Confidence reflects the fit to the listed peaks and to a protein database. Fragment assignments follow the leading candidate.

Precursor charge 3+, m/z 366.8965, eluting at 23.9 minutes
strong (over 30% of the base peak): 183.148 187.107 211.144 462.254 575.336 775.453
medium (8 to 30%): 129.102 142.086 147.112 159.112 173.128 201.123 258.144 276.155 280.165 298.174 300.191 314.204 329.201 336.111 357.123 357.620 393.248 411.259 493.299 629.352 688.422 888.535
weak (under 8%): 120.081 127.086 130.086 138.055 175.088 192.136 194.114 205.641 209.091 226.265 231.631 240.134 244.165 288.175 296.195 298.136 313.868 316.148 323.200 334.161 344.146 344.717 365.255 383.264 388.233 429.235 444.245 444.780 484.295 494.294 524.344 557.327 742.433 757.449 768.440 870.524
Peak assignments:
| m/z | ion |
|---|---|
| 147.112 | y1 |
| 276.155 | y2 |
| 462.254 | y3 |
| 231.631 | y3²⁺ |
| 575.336 | y4 |
| 288.175 | y4²⁺ |
| 688.422 | y5 |
| 344.717 | y5²⁺ |
| 775.453 | y6 |
| 388.233 | y6²⁺ |
| 888.535 | y7 |
| 493.299 | y8²⁺ |
| 329.201 | y8³⁺ |
| 211.144 | b2 |
| 411.259 | b4 |
| 524.344 | b5 |
| 129.102 | y1-H2O |
| 130.086 | y1-NH3 |
| 258.144 | y2-H2O |
| 444.245 | y3-H2O |
| 557.327 | y4-H2O |
| 757.449 | y6-H2O |
| 870.524 | y7-H2O |
| 484.295 | y8-H2O²⁺ |
| 393.248 | b4-H2O |
| 183.148 | a2 |
| 383.264 | a4 |
| 173.128 | internal LS-CO |
| 201.123 | internal LS |
| 280.165 | internal PLS-H2O |
| 298.174 | internal PLS |
| 300.191 | internal LK[Carboxymethyl] |
| 316.148 | internal K[Carboxymethyl]E |
| 429.235 | internal LK[Carboxymethyl]E |
Proposed sequence: LPLSILK[Carboxymethyl]EK (75%); alternatively another sequence or form (25%)

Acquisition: Digestion protease: trypsin. The mass spectrometer was Orbitrap Exploris 480.